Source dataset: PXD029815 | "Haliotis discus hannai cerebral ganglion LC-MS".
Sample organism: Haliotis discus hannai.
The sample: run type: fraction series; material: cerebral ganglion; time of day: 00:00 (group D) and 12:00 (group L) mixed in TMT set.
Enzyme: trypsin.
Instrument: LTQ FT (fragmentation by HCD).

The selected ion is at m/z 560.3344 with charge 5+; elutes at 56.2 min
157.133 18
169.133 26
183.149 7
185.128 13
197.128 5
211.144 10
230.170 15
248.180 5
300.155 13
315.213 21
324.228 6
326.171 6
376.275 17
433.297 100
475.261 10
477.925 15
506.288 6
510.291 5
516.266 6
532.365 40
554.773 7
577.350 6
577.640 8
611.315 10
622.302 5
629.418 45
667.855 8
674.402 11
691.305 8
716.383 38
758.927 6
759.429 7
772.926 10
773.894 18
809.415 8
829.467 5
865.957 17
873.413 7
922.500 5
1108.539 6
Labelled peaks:
mz,ion
376.275,y1 +K(tmt)
433.297,y2 +G
532.365,y3 +V
629.418,y4 +P
315.213,y4^2+
185.128,b2 +LA
300.155,b3 +D
510.291,b5 +PL
865.957,b16^2+
577.640,b16^3+
922.500,b17^2+ +I
157.133,a2
169.133,int PV-CO
183.149,int PL-CO
197.128,int PV
211.144,int PL
324.228,int PLI
326.171,int DPL
230.170,intact tag
Ranked matches:
* LADPLIVHRPAHASHDILVIPVGK(tmt) | 0.90
Modifications: a TMT 6/10/11-plex tag on K24; Calculated monoisotopic mass: 2796.6329 Da; Bond coverage: 9 of 23; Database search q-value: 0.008; Protein match: Hemocyanin type 1 (A0A7R6RYX0); Location: 3310-3333; Observed mass: 2796.636 Da